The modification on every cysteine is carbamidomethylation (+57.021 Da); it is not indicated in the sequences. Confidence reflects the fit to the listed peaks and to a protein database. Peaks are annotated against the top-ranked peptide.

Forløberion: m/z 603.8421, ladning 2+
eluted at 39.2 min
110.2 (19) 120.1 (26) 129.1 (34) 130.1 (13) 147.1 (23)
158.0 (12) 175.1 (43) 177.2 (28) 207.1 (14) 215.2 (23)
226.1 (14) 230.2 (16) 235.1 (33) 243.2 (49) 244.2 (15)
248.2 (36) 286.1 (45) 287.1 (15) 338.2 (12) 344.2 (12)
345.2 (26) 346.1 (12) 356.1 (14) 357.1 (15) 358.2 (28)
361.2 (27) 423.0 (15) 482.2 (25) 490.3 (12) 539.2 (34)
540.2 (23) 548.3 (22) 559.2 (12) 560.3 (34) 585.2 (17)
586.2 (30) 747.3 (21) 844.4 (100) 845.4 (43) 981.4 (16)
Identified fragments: 110.2 [imm(H)]; 158.0 [y1-NH3]; 175.1 [y1]; 226.1 [b2]; 345.2 [b3-H2O]; 423.0 [y8++]; 559.2 [y5]; 747.3 [y7]; 844.4 [y8]; 845.4 [y8 iso1]; 981.4 [y9]
Peptide matches: {"KPHPGMLLSAR": 0.99}
PTMs: none
Formula: C53H91N17O13S
Monoisotopic mass: 1205.6703 Da
Matched intensity: 32%
Bond coverage: 5 of 10
Taxon: Escherichia coli
Observed mass: 1205.670 Da
Residues whose order the peaks leave open: K1-P2, G5-M6, L7-A10

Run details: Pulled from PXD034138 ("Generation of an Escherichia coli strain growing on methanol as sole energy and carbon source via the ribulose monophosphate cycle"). Sample origin: Escherichia coli. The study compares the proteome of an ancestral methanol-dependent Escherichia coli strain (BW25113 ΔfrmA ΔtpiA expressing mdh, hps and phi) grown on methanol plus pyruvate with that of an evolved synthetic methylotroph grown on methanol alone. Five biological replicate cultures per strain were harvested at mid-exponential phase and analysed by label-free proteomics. Conditions of this sample: material: cells. Proteins were digested with trypsin. Recorded on Orbitrap Fusion Lumos. Fragment tolerance: 0.5 m/z.